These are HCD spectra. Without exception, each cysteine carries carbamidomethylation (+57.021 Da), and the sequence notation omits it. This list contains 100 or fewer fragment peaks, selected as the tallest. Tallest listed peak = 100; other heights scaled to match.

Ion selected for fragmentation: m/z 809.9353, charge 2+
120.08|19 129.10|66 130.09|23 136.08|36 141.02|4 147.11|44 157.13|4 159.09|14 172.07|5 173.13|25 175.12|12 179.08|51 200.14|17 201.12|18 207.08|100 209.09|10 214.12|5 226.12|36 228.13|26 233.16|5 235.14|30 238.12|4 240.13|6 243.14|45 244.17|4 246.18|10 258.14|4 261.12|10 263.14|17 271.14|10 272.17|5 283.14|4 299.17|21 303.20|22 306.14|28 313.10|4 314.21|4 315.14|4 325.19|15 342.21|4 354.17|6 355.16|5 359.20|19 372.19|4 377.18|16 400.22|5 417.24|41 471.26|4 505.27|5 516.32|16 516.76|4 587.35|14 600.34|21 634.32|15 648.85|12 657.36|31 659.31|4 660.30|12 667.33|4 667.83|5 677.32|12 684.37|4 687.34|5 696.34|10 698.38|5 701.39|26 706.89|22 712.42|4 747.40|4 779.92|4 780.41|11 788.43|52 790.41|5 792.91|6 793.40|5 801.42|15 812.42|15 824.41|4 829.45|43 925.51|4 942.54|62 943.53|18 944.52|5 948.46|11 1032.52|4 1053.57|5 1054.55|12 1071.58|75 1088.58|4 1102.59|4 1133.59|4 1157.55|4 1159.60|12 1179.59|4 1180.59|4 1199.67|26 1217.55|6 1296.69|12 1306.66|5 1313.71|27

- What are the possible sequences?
  - (+43.01)-YVNKEIQNAVNGVK 99%

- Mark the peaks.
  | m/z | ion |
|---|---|
| 147.11 | y1 |
| 246.18 | y2 |
| 303.20 | y3 |
| 417.24 | y4 |
| 516.32 | y5 |
| 587.35 | y6 |
| 701.39 | y7 |
| 829.45 | y8 |
| 942.54 | y9 |
| 1071.58 | y10 |
| 1199.67 | y11 |
| 600.34 | y11++ |
| 1313.71 | y12 |
| 657.36 | y12++ |
| 706.89 | y13++ |
| 207.08 | b1 |
| 306.14 | b2 |
| 677.32 | b5 |
| 790.41 | b6 |
| 1032.52 | b8 |
| 516.76 | b8++ |
| 687.34 | b12++ |
| 129.10 | y1-H2O |
| 130.09 | y1-NH3 |
| 400.22 | y4-NH3 |
| 684.37 | y7-NH3 |
| 812.42 | y8-NH3 |
| 925.51 | y9-NH3 |
| 1053.57 | y10-H2O |
| 1054.55 | y10-NH3 |
| 1296.69 | y12-NH3 |
| 648.85 | y12-NH3++ |
| 698.38 | y13-NH3++ |
| 659.31 | b5-H2O |
| 660.30 | b5-NH3 |
| 179.08 | a1 |
| 801.42 | prec-NH3++ |
| 172.07 | int. NG |
| 214.12 | int. VN |
| 240.13 | int. KE-H2O |
| 243.14 | int. NK |
| 258.14 | int. KE |
| 271.14 | int. VNG |
| 342.21 | int. VNK |
| 354.17 | int. NKE-H2O |
| 372.19 | int. NKE |
| 136.08 | Y immonium |

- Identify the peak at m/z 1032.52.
  Peak at m/z 1032.52, assigned b8: the first 8 residues (YVNKEIQN), charge 1+.

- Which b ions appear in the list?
  b1, b2, b5, b6, b8 and b12.

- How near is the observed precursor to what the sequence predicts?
  That is an error of +5.3 ppm, since the calculated m/z is 809.9310.